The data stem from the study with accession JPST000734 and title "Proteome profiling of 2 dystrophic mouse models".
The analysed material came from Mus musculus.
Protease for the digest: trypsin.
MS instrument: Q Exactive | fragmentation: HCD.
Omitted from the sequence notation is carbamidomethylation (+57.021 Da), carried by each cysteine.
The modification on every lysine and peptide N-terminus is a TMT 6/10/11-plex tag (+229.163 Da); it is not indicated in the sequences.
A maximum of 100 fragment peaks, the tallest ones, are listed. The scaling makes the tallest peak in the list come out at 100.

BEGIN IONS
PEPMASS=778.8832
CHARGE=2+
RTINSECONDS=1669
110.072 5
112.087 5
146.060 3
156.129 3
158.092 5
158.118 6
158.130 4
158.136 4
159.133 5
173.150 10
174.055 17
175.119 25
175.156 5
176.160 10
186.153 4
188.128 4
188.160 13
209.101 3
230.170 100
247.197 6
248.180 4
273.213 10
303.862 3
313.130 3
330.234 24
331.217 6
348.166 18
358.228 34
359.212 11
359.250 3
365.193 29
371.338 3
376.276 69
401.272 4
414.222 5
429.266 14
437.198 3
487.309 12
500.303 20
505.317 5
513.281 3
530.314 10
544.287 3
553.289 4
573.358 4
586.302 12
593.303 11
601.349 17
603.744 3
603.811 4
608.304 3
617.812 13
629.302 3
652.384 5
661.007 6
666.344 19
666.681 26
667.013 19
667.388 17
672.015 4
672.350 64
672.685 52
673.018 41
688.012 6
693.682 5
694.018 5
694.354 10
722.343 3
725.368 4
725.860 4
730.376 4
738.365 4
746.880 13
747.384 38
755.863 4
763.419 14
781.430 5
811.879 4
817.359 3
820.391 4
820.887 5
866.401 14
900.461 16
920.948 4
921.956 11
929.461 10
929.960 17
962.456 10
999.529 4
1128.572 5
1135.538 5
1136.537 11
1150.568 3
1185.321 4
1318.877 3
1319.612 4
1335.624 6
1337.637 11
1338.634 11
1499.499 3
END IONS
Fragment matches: immonium R-NH3 112.087 | y1-NH3 158.092 | y1 175.119 | cleaved tag 230.170 | a1 330.234 | y2-NH3 348.166 | b1 358.228 | y2 365.193 | a2 401.272 | b2 429.266 | b3 500.303 | a4 573.358 | y4 593.303 | b4 601.349 | y5 722.343 | b5-H2O 730.376 | precursor-CH4SO^2 746.880 | b7-CH4SO 900.461 | b8-CH4SO 999.529 | b9-CH4SO 1128.572 | y10-CH4SO 1135.538
Ranked matches:
1. QAATM[+15.9949]SEVEW[+3.9949]R (very likely)
Error: +1.0 ppm; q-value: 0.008; Neutral mass: 1555.752 Da